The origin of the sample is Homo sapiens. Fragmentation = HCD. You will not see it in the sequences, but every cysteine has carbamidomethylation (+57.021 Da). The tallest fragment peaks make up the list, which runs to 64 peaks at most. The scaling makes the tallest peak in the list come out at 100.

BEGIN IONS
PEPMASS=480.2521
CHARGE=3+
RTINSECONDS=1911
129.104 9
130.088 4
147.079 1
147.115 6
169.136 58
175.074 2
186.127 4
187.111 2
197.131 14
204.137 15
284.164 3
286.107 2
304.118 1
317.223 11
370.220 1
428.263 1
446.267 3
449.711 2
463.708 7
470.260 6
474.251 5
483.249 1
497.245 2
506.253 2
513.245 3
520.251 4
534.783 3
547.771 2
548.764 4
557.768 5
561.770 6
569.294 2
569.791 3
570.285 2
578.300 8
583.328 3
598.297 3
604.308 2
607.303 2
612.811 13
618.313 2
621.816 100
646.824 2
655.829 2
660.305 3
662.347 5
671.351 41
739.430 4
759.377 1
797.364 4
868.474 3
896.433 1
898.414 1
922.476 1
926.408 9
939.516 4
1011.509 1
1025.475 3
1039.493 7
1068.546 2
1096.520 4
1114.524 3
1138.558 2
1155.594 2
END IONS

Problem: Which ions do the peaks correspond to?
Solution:
621.816  y11++
169.136  a2+
671.351  y12++
204.137  y2+
197.131  b2+
612.811  y11-H2O++
317.223  y3+
129.104  y1-H2O+
578.300  y10++
470.260  y8++
561.770  b10++
147.115  y1+
662.347  y12-H2O++
474.251  parent-H2O+++
939.516  y8+
186.127  y2-H2O+
739.430  y6+
130.088  y1-NH3+
569.791  y10-NH3++
534.783  y9++
446.267  y4+
868.474  y7+
583.328  y5+
284.164  b3+
187.111  y2-NH3+
646.824  b12++
618.313  b11++
1155.594  y10+
497.245  b9++
1138.558  y10-NH3+
286.107  int(SSE-H2O)
175.074  int(SS)
569.294  y10-H2O++
147.079  int(SS-CO)
304.118  int(SSE)
370.220  y6++

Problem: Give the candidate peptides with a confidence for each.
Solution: PVSSEAERHELGK 99%